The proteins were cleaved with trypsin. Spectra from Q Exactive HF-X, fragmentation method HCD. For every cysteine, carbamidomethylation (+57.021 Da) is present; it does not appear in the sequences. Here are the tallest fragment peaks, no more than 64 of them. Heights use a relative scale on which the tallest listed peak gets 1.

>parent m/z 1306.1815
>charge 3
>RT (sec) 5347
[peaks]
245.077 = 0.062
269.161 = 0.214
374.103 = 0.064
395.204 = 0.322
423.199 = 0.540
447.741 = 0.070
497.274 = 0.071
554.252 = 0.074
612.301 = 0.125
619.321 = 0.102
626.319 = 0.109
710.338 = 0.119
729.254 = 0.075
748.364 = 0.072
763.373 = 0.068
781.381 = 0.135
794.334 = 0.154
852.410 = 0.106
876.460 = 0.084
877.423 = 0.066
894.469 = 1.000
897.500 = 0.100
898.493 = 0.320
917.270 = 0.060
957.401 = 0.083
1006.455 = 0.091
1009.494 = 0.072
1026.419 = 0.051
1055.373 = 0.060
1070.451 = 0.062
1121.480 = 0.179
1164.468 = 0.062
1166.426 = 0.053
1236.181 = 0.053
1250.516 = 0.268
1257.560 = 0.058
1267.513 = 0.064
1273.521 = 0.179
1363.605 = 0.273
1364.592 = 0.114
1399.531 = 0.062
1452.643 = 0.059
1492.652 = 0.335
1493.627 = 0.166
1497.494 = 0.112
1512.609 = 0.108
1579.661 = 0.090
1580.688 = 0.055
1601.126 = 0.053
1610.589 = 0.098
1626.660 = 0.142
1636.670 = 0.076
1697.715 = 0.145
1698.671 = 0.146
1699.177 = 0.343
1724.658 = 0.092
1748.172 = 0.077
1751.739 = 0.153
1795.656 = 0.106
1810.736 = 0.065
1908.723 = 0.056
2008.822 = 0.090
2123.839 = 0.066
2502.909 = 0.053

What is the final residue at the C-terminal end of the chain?
Leucine or isoleucine, L/I.

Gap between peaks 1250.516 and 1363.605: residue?
That is a gap of 113.089, so it matches leucine or isoleucine (L/I) (residue mass 113.084).

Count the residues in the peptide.
A total of 34 residues.

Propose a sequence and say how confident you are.
- DLGHPVEEEDELESGDQEDEDDES[+79.9663]EDPGKDLDHI | 98%

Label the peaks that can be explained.
245.077 [internal ED]; 269.161 [y2]; 395.204 [a4]; 423.199 [b4]; 447.741 [y8++]; 497.274 [y4]; 612.301 [y5]; 619.321 [b6]; 626.319 [internal PGKDLD]; 748.364 [b7]; 876.460 [y8-H2O]; 894.469 [y8]; 1006.455 [b9]; 1009.494 [y9]; 1121.480 [b10]; 1250.516 [b11]; 1273.521 [p-H3PO4+++]; 1363.605 [b12]; 1492.652 [b13]; 1579.661 [b14]; 1636.670 [b15]; 1698.671 [y30-H3PO4++]; 1699.177 [y30-H3PO4++ M+1]; 1751.739 [b16]; 1810.736 [y16-H3PO4]; 1908.723 [y16]; 2008.822 [b18]; 2123.839 [b19]

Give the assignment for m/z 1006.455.
That's b9 at m/z 1006.455, in other words the first 9 residues (DLGHPVEEE), charge 1+.

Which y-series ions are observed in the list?
y2, y4, y5, y8, y9 and y16.

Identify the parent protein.
General vesicular transport factor p115 (USO1, O60763), residues 929 to 962.